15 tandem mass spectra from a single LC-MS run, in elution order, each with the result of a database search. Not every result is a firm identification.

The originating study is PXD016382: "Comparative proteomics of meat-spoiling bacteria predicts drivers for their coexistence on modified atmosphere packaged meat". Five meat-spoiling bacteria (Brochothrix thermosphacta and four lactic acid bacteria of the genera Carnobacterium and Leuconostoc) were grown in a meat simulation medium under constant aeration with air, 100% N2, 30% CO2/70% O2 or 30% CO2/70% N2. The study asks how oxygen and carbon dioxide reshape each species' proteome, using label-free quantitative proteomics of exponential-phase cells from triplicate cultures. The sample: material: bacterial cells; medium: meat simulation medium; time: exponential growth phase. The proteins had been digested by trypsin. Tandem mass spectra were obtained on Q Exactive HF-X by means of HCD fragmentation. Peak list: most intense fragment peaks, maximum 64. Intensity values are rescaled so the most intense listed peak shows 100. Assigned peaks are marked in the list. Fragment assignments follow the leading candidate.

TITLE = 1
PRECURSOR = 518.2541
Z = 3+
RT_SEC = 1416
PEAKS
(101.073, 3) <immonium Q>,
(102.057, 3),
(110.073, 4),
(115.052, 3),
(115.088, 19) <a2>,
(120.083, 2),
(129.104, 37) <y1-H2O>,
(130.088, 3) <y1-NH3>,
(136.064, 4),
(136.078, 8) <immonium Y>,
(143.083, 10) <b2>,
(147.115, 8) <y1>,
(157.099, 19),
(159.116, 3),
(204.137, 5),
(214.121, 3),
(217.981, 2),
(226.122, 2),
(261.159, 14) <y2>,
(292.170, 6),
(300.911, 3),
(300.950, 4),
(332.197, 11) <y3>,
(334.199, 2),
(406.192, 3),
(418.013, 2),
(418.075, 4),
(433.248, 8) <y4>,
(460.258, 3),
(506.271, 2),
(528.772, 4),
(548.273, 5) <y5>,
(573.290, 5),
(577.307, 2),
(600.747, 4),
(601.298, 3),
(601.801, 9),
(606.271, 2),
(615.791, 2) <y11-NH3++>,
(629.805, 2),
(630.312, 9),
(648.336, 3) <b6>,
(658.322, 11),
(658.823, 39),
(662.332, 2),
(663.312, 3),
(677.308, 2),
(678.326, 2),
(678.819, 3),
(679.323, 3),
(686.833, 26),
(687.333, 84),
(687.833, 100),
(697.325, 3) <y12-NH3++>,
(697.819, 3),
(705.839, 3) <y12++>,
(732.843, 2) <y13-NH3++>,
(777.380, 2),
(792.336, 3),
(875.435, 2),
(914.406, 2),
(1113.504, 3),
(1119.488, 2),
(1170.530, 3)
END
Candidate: AAYKVDQNDN(deam)TANK
Posterior probability: 0.98
Alternatives: -
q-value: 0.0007 | Species: Leuconostoc gelidum | Measured neutral mass: 1551.740 Da | Order not fixed by the main ion series: Y3-D6, Q7-D9

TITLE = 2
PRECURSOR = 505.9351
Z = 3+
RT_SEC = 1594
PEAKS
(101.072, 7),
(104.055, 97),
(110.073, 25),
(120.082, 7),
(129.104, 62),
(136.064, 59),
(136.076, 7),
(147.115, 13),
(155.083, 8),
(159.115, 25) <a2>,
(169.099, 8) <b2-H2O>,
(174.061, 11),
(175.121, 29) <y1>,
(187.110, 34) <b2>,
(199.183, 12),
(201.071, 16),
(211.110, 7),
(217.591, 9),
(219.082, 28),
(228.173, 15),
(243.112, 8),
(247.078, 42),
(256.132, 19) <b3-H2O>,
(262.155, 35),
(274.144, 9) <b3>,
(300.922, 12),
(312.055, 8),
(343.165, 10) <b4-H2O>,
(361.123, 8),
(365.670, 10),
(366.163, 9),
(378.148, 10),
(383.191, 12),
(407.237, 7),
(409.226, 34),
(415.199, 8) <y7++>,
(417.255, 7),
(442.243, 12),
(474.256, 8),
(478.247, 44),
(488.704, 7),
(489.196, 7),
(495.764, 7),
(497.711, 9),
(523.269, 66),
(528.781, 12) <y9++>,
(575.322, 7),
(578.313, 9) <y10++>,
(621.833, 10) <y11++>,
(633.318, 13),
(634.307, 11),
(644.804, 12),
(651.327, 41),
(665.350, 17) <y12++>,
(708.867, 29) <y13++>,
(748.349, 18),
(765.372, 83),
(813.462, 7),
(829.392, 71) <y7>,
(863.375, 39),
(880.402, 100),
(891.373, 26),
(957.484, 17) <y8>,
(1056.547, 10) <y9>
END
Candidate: VSSSVVKPNNEAT(fo)R
Posterior probability: 0.80
Alternatives: another sequence or form, probability 0.20
Measured neutral mass: 1514.783 Da

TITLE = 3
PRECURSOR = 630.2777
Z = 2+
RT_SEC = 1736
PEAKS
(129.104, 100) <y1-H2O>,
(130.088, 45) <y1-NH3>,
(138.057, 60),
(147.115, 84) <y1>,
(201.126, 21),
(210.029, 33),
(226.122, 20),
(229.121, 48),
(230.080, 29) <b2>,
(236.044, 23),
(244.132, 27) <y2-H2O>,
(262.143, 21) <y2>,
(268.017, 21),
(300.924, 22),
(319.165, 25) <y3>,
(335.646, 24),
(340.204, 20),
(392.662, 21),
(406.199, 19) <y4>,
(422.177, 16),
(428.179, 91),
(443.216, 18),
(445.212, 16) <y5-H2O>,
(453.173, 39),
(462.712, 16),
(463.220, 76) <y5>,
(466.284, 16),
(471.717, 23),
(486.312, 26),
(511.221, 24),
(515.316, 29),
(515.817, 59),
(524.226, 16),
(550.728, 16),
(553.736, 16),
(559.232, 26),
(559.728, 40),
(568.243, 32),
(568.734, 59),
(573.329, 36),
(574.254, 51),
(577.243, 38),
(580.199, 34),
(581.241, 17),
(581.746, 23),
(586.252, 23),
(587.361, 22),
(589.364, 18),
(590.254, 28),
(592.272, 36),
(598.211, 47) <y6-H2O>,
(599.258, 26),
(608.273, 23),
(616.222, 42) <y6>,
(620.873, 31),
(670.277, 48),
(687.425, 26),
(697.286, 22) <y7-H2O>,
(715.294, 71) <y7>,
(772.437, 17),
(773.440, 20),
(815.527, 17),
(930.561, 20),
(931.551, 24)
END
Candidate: DNTTIVEGSGDK with an aluminium ion in place of three protons (+23.958 Da); the site is not settled
Posterior probability: 0.90
Alternatives: -
Measured neutral mass: 1258.541 Da

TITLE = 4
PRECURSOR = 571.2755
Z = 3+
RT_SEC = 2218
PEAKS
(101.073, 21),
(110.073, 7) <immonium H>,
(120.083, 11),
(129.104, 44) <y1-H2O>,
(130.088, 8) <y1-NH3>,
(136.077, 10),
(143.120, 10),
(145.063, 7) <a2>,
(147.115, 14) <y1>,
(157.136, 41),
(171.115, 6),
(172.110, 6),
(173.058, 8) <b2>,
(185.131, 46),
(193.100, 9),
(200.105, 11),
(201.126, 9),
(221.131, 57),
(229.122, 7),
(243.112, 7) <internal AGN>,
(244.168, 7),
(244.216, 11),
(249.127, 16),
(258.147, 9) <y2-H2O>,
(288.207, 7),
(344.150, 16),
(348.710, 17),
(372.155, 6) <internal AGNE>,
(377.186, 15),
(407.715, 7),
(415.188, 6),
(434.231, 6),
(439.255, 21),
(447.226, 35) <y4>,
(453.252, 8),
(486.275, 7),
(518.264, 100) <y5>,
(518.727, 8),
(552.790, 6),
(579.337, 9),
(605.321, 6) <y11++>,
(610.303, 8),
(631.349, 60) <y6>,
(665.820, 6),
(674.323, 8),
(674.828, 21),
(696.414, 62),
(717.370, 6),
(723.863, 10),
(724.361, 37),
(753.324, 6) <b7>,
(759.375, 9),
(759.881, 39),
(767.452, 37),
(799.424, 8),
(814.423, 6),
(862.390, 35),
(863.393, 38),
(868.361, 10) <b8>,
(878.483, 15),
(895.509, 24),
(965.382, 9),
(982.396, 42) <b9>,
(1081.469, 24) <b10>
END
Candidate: N(deam)GNSEHLDNVIAGNEK
Posterior probability: 0.98
Alternatives: -
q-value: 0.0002 | Species: Leuconostoc gasicomitatum | Measured neutral mass: 1710.805 Da | Order not fixed by the main ion series: N1-G2, N3-E5, H6-L7, G13-E15

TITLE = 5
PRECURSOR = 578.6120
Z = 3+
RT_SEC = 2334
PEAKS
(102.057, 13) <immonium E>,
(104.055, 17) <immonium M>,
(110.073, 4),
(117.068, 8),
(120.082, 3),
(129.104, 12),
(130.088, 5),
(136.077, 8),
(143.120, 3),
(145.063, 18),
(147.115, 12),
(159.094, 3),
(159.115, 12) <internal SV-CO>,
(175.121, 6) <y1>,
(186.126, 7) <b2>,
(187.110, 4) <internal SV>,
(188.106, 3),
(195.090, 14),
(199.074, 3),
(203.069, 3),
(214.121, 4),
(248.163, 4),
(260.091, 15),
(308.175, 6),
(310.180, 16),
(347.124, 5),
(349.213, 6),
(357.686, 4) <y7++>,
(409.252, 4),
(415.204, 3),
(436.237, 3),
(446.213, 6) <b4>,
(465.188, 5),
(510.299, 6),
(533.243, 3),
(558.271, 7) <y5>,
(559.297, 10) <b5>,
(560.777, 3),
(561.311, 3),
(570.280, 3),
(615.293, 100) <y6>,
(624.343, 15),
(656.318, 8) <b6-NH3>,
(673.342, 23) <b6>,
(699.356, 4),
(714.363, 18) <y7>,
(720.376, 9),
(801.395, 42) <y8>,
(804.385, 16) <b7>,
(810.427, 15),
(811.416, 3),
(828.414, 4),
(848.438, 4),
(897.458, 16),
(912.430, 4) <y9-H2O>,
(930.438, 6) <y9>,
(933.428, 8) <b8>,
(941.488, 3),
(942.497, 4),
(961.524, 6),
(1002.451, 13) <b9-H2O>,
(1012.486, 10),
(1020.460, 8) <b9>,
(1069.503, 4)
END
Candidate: KGEMINMESVGN(-nh3)GQTR
Posterior probability: 0.50
Alternatives: KGEMINMESVGNGQ(-nh3)TR, probability 0.20; another sequence or form, probability 0.30
Same sequence; the site is what is uncertain.
Measured neutral mass: 1732.814 Da

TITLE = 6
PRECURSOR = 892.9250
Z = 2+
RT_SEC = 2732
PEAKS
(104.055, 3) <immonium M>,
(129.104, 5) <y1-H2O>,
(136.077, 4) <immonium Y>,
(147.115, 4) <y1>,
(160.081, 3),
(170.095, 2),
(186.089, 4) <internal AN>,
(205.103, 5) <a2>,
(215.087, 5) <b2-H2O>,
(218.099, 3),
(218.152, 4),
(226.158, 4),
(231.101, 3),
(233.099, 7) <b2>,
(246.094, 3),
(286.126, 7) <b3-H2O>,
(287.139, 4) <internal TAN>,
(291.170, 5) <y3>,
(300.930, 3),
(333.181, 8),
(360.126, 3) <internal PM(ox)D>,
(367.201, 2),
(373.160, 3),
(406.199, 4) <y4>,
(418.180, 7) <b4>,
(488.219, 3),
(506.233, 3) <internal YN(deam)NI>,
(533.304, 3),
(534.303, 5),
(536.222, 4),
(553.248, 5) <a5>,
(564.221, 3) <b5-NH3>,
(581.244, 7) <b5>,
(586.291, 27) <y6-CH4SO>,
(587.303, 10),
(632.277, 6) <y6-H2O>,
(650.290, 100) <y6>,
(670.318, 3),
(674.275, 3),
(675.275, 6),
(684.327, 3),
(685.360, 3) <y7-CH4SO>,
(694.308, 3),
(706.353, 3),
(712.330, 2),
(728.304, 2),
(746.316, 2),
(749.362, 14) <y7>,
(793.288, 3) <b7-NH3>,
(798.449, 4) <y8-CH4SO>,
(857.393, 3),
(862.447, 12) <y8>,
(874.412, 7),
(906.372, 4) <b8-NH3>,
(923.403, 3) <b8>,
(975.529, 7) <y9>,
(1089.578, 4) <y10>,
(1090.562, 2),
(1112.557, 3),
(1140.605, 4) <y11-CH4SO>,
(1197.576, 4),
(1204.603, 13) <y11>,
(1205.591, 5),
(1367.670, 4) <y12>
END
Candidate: MTANYN(deam)NILVPM(ox)DGSK
Posterior probability: 0.80
Alternatives: MTANYNN(deam)ILVPM(ox)DGSK, probability 0.15
Same sequence; the site is what is uncertain.
Species: Leuconostoc gelidum | Measured neutral mass: 1783.835 Da

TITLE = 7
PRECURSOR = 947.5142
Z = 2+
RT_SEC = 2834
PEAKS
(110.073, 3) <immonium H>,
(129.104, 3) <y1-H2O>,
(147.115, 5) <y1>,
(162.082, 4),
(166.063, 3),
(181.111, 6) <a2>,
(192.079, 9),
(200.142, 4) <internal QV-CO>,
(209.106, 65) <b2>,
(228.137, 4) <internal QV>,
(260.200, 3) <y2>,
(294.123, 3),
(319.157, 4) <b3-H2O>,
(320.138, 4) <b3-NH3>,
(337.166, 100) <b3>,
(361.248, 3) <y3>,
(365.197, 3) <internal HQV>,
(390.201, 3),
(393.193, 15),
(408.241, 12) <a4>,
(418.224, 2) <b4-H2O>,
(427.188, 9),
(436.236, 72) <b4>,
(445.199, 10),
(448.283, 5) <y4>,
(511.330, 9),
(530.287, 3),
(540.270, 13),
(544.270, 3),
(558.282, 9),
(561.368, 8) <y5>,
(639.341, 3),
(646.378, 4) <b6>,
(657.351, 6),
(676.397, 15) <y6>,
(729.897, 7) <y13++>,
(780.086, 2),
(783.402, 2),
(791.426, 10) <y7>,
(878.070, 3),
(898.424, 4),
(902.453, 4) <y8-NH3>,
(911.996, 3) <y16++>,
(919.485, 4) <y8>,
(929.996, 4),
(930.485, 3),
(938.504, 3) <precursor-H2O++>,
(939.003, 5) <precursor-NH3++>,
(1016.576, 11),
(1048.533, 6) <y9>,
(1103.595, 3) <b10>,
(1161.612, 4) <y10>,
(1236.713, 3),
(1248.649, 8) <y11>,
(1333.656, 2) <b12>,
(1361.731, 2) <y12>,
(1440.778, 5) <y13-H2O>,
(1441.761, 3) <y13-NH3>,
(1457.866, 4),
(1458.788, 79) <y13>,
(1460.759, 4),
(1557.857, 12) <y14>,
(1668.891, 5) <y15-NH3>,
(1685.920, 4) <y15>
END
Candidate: AHQVPLSLEQN(deam)DLSTLK
Posterior probability: 0.99
Alternatives: -
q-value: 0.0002 | Species: Leuconostoc gasicomitatum | Measured neutral mass: 1893.014 Da | Order not fixed by the main ion series: none

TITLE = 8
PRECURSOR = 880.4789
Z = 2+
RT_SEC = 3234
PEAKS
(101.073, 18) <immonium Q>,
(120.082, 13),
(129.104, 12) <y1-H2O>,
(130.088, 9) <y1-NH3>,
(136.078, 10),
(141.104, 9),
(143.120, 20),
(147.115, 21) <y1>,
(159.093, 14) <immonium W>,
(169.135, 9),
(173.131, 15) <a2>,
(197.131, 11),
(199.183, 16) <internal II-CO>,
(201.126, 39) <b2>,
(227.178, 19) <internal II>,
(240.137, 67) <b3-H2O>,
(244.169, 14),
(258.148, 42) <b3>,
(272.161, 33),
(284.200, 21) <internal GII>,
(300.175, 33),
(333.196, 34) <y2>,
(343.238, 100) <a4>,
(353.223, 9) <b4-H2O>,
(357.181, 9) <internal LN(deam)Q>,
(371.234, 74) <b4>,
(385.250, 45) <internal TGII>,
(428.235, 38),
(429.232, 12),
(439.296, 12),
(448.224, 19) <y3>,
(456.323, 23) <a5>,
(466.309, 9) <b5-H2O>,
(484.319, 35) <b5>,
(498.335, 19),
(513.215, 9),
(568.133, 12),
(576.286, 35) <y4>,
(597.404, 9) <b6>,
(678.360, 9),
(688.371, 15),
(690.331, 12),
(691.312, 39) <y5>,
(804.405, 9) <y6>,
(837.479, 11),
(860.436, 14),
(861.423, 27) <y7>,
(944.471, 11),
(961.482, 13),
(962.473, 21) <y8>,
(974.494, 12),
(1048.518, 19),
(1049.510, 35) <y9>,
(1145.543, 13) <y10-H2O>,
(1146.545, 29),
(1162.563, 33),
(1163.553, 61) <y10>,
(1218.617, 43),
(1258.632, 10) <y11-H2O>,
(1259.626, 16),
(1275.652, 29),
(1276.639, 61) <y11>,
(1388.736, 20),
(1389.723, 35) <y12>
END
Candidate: VTGIILNSTGLN(deam)QDWK
Posterior probability: 0.80
Alternatives: VTGIILN(deam)STGLNQDWK, probability 0.15
Same sequence; the site is what is uncertain.
Measured neutral mass: 1758.943 Da

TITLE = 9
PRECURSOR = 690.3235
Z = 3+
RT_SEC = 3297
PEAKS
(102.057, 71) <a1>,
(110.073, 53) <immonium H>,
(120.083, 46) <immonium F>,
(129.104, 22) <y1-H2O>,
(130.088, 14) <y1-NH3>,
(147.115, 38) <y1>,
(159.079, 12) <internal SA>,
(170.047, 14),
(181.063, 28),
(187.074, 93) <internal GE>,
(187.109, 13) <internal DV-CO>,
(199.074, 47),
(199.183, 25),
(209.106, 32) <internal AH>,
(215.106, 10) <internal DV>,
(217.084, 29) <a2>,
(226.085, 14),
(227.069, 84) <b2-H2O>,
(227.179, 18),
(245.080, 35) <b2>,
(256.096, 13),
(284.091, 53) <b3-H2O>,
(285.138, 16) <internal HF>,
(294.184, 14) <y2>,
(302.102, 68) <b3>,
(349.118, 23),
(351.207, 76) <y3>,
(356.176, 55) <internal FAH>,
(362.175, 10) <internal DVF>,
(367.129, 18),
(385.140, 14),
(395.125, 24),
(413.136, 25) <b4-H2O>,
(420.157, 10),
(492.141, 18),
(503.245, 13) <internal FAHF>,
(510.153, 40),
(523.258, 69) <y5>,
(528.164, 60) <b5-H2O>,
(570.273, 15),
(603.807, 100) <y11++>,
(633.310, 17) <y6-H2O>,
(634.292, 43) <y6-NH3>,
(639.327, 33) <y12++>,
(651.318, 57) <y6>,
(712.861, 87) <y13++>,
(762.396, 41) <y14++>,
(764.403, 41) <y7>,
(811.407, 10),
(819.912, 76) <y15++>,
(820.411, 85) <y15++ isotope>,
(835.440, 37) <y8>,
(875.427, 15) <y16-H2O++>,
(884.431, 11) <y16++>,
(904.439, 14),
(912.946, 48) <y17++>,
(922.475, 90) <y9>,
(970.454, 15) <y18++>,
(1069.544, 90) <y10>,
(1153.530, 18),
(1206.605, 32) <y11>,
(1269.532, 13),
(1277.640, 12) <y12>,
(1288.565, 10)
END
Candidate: EN(deam)GEDVFAHFSAIQGDGFK
Posterior probability: 0.98
Alternatives: -
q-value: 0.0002 | Species: Leuconostoc gelidum | Measured neutral mass: 2067.949 Da | Order not fixed by the main ion series: G15-D16

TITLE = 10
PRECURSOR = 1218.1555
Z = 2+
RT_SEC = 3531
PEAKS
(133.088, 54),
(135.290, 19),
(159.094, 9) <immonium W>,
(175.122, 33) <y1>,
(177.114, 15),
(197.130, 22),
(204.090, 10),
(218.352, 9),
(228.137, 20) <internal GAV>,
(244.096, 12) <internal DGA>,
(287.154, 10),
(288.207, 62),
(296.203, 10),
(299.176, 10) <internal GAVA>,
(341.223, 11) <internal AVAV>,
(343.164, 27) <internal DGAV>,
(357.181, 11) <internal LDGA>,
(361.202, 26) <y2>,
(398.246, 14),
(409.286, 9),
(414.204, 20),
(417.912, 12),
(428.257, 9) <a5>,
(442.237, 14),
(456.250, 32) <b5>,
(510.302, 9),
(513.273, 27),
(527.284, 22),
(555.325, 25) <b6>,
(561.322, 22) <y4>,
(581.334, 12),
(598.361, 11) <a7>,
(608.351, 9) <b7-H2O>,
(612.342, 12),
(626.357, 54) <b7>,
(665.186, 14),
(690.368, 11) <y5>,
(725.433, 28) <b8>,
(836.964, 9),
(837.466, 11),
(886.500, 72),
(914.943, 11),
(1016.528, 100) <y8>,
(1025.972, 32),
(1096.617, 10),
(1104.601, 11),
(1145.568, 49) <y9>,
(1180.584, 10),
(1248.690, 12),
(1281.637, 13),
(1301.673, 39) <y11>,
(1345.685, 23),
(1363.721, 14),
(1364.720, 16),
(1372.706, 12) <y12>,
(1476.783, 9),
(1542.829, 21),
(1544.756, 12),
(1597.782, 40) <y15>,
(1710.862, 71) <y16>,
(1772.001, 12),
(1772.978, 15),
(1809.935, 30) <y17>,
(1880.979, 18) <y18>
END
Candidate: VLDGAVAVLD(-h2o)GAAGVEPQTETVWR
Posterior probability: 0.85
Alternatives: another sequence or form, probability 0.15
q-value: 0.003 | Measured neutral mass: 2434.296 Da | Order not fixed by the main ion series: V1-A5, D10-A12, G14-V15, P17-T19, T21-V22

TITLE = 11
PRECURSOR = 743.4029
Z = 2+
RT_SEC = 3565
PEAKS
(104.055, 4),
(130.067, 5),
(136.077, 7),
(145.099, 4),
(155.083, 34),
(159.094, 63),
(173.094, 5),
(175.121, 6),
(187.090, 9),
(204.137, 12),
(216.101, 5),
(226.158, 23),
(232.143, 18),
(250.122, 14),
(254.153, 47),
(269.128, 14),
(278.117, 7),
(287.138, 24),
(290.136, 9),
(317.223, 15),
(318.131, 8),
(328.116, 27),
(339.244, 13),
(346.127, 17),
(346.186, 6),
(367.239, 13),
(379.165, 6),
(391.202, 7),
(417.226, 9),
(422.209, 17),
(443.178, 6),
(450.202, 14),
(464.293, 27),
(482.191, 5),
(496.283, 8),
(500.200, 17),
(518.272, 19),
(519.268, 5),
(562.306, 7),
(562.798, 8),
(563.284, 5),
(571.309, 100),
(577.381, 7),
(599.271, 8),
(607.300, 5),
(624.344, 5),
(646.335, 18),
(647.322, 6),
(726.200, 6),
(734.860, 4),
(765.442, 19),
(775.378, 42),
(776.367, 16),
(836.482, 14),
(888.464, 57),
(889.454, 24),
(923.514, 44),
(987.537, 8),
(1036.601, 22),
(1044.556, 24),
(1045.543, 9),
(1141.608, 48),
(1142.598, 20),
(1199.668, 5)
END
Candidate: no peptide assigned
Measured neutral mass: 1484.791 Da

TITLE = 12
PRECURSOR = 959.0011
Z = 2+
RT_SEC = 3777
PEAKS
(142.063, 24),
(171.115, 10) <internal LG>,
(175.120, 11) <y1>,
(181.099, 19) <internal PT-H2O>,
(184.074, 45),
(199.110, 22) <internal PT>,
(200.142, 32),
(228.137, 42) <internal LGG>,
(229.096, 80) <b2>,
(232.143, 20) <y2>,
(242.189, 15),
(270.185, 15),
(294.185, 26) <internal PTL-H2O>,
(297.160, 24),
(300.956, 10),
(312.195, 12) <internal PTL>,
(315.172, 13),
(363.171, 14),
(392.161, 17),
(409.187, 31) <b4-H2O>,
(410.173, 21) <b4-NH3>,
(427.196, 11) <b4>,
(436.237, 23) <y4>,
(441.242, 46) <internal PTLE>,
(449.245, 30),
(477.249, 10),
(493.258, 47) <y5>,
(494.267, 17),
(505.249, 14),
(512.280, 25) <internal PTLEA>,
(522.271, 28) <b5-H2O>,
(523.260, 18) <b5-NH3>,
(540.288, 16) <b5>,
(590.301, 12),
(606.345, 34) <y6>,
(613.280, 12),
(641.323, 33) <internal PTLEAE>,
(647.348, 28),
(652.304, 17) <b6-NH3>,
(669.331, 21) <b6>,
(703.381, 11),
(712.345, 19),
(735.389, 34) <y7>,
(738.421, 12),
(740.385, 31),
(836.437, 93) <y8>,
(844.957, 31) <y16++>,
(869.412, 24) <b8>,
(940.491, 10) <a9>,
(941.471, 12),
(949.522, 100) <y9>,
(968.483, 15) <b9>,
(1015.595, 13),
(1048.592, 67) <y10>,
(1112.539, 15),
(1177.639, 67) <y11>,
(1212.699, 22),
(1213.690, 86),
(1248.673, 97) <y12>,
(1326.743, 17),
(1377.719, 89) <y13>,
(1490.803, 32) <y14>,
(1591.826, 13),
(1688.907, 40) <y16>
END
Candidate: (cam)-GNPTLEAEVITELGGFGR
Posterior probability: 0.55
Alternatives: another sequence or form, probability 0.45
Measured neutral mass: 1915.988 Da

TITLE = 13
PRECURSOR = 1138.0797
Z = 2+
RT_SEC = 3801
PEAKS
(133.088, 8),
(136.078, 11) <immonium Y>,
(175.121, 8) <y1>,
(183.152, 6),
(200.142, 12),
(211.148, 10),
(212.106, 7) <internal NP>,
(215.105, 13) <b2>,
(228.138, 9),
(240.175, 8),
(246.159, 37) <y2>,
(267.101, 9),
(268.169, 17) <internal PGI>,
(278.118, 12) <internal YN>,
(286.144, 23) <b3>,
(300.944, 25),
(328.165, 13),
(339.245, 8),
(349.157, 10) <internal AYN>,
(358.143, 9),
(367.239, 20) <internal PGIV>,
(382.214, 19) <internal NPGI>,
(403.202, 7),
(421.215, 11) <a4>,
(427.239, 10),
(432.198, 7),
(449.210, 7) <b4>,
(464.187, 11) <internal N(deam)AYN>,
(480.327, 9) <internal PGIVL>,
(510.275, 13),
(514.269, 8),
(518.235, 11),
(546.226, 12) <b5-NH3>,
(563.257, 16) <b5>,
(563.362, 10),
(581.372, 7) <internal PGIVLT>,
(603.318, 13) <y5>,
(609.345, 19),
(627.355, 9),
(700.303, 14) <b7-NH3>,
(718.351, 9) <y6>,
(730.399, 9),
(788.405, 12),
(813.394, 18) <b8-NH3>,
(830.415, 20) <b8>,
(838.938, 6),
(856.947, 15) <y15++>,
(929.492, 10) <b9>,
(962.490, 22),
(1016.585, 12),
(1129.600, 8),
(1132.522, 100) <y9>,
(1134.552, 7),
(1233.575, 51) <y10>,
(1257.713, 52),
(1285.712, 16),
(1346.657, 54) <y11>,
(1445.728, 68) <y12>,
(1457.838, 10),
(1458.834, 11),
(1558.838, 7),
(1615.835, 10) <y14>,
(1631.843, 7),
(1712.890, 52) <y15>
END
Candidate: VN(deam)AYNPGIVLTPMWDEIDAR
Posterior probability: 0.98
Alternatives: -
Measured neutral mass: 2274.145 Da | Order not fixed by the main ion series: V1-N2, G7-I8, P12-W14, E16-D18

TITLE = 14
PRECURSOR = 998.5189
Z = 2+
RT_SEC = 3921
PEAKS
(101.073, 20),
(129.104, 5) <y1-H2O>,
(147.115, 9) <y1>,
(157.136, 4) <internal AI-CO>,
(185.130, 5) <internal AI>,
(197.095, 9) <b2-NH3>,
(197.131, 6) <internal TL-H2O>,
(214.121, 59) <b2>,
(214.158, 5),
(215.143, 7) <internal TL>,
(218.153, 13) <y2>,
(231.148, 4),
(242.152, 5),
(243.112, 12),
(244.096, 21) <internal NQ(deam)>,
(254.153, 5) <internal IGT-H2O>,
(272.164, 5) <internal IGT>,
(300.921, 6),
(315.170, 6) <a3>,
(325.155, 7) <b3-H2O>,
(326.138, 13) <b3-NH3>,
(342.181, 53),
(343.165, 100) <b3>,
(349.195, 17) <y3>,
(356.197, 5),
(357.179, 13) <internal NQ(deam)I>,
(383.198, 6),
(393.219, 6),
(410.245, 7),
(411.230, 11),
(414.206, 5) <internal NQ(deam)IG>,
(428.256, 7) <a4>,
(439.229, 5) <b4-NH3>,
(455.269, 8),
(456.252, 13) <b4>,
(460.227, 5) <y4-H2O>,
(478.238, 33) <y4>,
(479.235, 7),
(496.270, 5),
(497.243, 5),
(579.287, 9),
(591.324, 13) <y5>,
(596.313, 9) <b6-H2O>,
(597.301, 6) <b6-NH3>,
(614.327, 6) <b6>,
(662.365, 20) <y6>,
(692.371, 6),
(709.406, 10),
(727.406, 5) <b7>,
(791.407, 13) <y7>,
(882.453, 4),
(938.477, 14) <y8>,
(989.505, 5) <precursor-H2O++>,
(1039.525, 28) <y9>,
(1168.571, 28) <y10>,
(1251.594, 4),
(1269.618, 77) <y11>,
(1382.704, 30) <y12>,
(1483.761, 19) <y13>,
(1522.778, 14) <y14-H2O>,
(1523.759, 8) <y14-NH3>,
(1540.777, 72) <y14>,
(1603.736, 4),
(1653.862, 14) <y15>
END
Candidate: VNQ(deam)IGTLTETFEAIEMAK
Posterior probability: 0.85
Alternatives: VN(deam)QIGTLTETFEAIEMAK, probability 0.15
Same sequence; the site is what is uncertain.
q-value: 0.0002 | Measured neutral mass: 1995.023 Da | Order not fixed by the main ion series: V1-N2

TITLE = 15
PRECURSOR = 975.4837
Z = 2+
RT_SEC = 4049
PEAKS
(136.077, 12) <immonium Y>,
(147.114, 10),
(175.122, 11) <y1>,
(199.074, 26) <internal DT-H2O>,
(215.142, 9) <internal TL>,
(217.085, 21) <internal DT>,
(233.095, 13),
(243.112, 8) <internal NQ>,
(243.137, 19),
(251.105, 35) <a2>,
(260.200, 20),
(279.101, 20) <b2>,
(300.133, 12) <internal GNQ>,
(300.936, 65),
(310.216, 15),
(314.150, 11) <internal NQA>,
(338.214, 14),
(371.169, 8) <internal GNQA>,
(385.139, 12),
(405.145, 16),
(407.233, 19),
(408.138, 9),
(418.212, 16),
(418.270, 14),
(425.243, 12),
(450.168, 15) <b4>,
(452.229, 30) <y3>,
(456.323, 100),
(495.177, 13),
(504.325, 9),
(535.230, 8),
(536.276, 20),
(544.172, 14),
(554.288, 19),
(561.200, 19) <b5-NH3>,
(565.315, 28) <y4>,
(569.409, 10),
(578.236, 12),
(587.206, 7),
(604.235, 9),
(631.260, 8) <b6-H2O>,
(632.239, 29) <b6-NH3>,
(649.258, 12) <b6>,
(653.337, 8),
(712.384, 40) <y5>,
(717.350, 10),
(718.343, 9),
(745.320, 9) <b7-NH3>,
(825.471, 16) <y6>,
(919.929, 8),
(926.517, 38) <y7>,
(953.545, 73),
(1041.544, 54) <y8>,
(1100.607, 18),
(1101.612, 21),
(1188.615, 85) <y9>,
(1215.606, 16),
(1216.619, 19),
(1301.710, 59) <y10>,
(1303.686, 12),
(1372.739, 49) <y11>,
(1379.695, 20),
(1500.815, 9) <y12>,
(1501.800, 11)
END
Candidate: N(deam)YGNQALFDTLFLNYR
Posterior probability: 0.95
Alternatives: -
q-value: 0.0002 | Measured neutral mass: 1948.953 Da | Order not fixed by the main ion series: N1-Y2, G3-N4, N14-Y15